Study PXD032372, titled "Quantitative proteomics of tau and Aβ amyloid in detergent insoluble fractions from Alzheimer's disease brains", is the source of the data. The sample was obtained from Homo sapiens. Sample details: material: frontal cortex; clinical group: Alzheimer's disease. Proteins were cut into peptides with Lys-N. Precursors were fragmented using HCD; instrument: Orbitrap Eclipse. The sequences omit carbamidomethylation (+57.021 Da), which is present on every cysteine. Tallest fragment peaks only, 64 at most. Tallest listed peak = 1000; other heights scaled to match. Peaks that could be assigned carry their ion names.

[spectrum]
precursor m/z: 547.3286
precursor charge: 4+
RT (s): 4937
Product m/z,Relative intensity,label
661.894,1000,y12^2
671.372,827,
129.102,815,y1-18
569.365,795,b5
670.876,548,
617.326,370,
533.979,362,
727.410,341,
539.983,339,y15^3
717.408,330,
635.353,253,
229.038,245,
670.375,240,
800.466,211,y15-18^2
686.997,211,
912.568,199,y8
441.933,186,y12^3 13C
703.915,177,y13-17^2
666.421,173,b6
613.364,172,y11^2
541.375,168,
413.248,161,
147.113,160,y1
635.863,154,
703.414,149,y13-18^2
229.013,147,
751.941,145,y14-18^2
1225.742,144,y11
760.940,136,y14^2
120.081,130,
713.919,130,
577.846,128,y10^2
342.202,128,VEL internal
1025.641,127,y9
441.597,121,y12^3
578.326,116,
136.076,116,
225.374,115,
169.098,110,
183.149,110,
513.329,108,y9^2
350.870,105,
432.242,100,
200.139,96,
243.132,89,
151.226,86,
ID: KVELVPPTPAEIPRAIQSLK
Conf.: 0.90
Modifications: none | Chemical formula: C100H172N26O28 | Intensity explained: 49% | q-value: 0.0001 | Protein's organism: Homo sapiens | Order not fixed by the main ion series: K1-V5, P7-T8, P13-L19